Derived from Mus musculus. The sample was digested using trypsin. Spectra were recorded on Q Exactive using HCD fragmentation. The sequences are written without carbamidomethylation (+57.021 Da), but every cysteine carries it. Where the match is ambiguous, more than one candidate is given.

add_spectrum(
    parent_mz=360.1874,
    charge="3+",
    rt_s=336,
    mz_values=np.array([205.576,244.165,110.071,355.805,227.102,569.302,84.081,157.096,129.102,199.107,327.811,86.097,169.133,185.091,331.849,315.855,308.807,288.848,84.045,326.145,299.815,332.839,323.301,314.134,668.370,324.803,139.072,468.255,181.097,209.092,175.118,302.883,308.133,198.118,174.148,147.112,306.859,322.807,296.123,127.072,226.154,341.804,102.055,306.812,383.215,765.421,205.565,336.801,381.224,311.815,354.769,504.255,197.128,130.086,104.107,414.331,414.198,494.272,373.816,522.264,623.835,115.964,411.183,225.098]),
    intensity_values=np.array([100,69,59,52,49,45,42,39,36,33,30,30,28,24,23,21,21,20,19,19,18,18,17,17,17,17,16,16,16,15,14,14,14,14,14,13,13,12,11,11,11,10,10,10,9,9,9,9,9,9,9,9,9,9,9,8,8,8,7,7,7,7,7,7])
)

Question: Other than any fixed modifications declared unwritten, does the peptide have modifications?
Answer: Nope.

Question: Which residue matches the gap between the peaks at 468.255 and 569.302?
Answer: The match is threonine (T): gap 101.047, residue mass 101.048.

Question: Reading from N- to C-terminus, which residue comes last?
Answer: K = lysine.

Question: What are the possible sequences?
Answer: SPEPVTSHPK, probability 0.99

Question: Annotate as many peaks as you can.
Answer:
84.05,immonium E-18
84.08,immonium K-17
102.06,immonium E
110.07,immonium H
129.10,y1-18
130.09,y1-17
147.11,y1
157.10,a2
185.09,b2
226.15,y2-18
244.17,y2
296.12,b3-18
308.13,int. TSH-18
314.13,b3
326.15,int. TSH
381.22,y3
383.22,y7^2
411.18,b4
468.26,y4
522.26,int. PVTSH
569.30,y5
668.37,y6
765.42,y7

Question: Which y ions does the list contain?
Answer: y1, y2, y3, y4, y5, y6 and y7.

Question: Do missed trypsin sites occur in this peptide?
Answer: None.

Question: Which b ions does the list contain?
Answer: b2, b3 and b4.

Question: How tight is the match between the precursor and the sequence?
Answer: The theoretical value, m/z 360.1891, yields a relative error of -4.7 ppm.